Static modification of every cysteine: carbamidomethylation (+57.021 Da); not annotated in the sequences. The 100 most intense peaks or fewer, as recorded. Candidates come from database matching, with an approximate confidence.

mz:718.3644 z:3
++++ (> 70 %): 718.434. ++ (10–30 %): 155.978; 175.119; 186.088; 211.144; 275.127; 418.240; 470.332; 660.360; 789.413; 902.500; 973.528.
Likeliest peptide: HHQAYVTGANTALEQ(deam)LATAR
ID confidence: fairly confident, 85%
Modifications: deamidation on Q15
Theoretical neutral mass: 2152.0661 Da
Error: +2.4 ppm
Share of listed intensity explained: 48%
Cleavages seen: 7 of 19
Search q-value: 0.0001
Stretches of unproven order: Q3-T11, Q15-L16, A17-A19
Annotated peaks:
175.119	y1
418.240	y4
660.360	y6
789.413	y7
902.500	y8
973.528	y9
275.127	b2
186.088	internal-AN

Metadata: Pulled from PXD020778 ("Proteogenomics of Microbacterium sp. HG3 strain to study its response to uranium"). The biological material was derived from Microbacterium sp. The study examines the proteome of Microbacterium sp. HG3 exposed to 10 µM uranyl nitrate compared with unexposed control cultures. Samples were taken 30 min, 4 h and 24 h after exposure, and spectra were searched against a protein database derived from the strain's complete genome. Sample conditions: strain: HG3. The peptides result from digestion with trypsin. The experiment used Q Exactive HF as its mass spectrometer.